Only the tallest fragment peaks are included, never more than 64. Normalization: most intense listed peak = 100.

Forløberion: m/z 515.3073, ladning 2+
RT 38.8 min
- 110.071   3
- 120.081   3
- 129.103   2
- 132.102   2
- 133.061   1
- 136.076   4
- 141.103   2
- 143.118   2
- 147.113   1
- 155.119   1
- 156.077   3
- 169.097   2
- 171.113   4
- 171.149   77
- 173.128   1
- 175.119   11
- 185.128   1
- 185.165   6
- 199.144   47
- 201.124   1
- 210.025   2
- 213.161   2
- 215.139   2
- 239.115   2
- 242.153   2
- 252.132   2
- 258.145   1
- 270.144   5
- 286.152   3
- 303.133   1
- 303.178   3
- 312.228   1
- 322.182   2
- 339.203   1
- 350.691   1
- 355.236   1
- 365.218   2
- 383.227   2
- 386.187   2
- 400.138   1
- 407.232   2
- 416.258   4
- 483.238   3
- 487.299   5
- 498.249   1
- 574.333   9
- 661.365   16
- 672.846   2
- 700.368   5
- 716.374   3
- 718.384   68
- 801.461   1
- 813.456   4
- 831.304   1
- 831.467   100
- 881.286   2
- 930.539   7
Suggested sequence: VVLGSSALQR (0.99)
Formula: C44H80N14O14
Calculated mass: 1028.5978 Da
Precursor error: +2.1 ppm
Explained intensity: 85%
Bond coverage: 9 of 9
Measured neutral mass: 1028.600 Da
Peptide ends: one end was not made by the enzyme
Order taken from the database: none
Ions assigned: y(8) at 831.467, a(2) at 171.149, y(7) at 718.384, b(2) at 199.144, y(6) at 661.365, y(1) at 175.119, y(5) at 574.333, y(9) at 930.539, internal-VL-CO at 185.165, y(4) at 487.299, y(7)-H2O at 700.368, internal-LG at 171.113, y(3) at 416.258, y(8)-H2O at 813.456, y(2) at 303.178, y(2)-NH3 at 286.152, internal-VL at 213.161, y(8)-H2O++ at 407.232, y(6)-H2O++ at 322.182, internal-LG-CO at 143.118, y(7)-H2O++ at 350.691, b(3) at 312.228, internal-LGS at 258.145, internal-AL at 185.128

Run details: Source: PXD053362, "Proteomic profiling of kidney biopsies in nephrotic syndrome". Sample: Homo sapiens. Sample details: material: laser-microdissected kidney biopsy tissue (FFPE); clinical group: idiopathic nephrotic syndrome. The protease here was trypsin. Run on Orbitrap Exploris 480, fragmented with HCD.